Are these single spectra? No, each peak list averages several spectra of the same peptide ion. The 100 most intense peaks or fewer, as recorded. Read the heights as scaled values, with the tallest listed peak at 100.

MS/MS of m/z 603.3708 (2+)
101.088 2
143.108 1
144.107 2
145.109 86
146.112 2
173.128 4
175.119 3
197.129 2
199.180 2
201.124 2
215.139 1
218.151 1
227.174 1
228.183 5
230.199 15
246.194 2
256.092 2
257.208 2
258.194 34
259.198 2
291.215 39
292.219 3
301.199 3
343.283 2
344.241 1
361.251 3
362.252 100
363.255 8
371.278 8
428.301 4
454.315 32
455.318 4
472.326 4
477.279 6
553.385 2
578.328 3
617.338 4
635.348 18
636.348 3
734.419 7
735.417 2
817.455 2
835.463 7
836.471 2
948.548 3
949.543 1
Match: (itraq4)-IITVGTDAK(itraq4)
Confidence: confident, 99%
Formula: C48[13C]6H96N12[15N]2O16; Residues the ladder does not order: none
Peak annotations: 145.109 [cleaved tag], 146.112 [cleaved tag M+1], 173.128 [int. TV-CO], 197.129 [int. IT-H2O], 201.124 [int. TV], 215.139 [int. IT], 230.199 [a1], 258.194 [b1], 259.198 [b1 M+1], 291.215 [y1], 292.219 [y1 M+1], 343.283 [a2], 344.241 [y2-H2O], 362.252 [y2], 363.255 [y2 M+1], 371.278 [b2], 454.315 [b3-H2O], 455.318 [b3-H2O M+1], 472.326 [b3], 477.279 [y3], 553.385 [b4-H2O], 578.328 [y4], 617.338 [y5-H2O], 635.348 [y5], 636.348 [y5 M+1], 734.419 [y6], 735.417 [y6 M+1], 817.455 [y7-H2O], 835.463 [y7], 836.471 [y7 M+1], 948.548 [y8], 949.543 [y8 M+1]

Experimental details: Sampled organism(s): Arabidopsis thaliana. Peptide fragmentation: HCD.